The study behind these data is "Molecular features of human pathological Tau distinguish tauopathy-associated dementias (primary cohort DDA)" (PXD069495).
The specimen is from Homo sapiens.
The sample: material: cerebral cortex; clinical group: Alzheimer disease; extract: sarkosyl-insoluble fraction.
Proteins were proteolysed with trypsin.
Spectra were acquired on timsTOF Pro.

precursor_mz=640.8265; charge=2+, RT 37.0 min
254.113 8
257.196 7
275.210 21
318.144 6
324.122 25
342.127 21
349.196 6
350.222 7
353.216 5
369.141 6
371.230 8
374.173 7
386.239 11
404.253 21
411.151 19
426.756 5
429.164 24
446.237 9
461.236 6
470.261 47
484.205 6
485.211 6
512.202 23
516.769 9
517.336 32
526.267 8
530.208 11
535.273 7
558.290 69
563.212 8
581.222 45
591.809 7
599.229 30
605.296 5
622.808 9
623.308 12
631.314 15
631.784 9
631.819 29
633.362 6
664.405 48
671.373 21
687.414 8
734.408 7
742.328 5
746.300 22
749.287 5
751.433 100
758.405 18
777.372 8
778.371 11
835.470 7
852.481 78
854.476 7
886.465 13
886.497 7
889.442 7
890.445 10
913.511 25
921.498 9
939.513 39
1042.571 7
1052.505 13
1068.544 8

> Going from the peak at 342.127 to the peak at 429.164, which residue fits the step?
Observed difference: 87.037. Matching residue: serine (S). Residue mass: 87.032.

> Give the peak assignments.
275.21 → y2
404.25 → y3
517.34 → y4
664.41 → y5
751.43 → y6
852.48 → y7
939.51 → y8
470.26 → y8++
1068.54 → y9
342.13 → b3
429.16 → b4
530.21 → b5
257.20 → y2-H2O
386.24 → y3-H2O
734.41 → y6-NH3
835.47 → y7-NH3
921.50 → y8-H2O
526.27 → y9-NH3++
324.12 → b3-H2O
411.15 → b4-H2O
512.20 → b5-H2O
599.23 → b6-H2O
746.30 → b7-H2O
631.82 → parent-H2O++
353.22 → LEK-H2O internal
371.23 → LEK internal

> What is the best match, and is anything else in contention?
(pyro)-QTESTSFLEKK 99%